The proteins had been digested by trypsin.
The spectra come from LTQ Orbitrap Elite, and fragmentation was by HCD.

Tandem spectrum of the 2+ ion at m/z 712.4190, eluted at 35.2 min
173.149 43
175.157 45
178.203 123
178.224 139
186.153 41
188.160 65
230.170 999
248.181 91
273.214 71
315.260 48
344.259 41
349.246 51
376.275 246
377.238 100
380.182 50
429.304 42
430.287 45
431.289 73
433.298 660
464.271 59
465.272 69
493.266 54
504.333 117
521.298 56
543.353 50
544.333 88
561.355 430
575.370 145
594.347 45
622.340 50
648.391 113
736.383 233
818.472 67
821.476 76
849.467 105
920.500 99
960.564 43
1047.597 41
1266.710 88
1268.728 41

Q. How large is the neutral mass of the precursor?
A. Evaluating 2 × (m/z − 1.00728) gives 1422.823 Da.

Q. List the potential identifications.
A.
  [+229.1629]-FSGTNIAAGK[+229.1629] [firm]

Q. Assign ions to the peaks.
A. whole tag 230.170, a(1)+ 349.246, y(1)+ 376.275, b(1)+ 377.238, y(2)+ 433.298, b(2)+ 464.271, y(3)+ 504.333, b(3)+ 521.298, y(4)+ 575.370, a(4)+ 594.347, b(4)+ 622.340, b(5)+ 736.383, a(6)+ 821.476, b(6)+ 849.467, b(7)+ 920.500, y(8)+ 960.564, y(9)+ 1047.597

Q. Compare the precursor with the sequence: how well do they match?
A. The calculated value is m/z 712.4191, and the resulting error is -0.1 ppm.